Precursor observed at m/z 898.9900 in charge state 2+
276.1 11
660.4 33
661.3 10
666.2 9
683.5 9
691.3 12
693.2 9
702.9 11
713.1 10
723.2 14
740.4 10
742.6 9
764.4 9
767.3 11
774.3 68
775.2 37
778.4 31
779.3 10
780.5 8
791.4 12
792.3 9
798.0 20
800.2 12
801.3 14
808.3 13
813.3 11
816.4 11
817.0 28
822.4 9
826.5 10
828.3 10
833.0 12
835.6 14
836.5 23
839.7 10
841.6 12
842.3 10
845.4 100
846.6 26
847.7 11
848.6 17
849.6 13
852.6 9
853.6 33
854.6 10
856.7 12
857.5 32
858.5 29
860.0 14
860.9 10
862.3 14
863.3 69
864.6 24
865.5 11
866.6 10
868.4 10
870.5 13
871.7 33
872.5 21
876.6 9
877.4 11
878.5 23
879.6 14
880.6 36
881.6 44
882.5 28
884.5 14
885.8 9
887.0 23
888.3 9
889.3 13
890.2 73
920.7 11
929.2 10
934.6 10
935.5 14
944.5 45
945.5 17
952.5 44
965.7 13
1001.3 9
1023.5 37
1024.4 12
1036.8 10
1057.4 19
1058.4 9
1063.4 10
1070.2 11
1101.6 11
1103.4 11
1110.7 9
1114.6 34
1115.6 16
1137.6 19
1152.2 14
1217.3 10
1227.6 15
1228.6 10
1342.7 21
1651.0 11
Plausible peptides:
* QAAALDLGLVANPTESVK, confident, 99%
PTMs: none
Share of listed intensity explained: 38%
Cleavages seen: 8 of 17
Observed mass: 1795.965 Da
Specificity: one end was not made by the enzyme
Order taken from the database: Q1-L5, P13-K18
Labelled peaks:
y6: 660.4
y7 +N: 774.3
y8 +A: 845.4
y9 +V: 944.5
y11 +GL: 1114.6
y12 +L: 1227.6
y13 +D: 1342.7
b7: 683.5
b8 +G: 740.4
b9 +L: 853.6
b10 +V: 952.5
b11 +A: 1023.5
b12 +N: 1137.6
b7-NH3: 666.2
b9-NH3: 836.5
b10-NH3: 935.5
b17 or y17-H2O: 1651.0
parent-H2O++: 890.2
y6 M+1: 661.3
y7 M+1: 775.2
b9 M+1: 854.6
y9 M+1: 945.5
b11 M+1: 1024.4
y11 M+1: 1115.6
y12 M+1: 1228.6

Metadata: Cleaved with trypsin. Fragmentation = CID. Fragment m/z values are accurate only to about 0.5.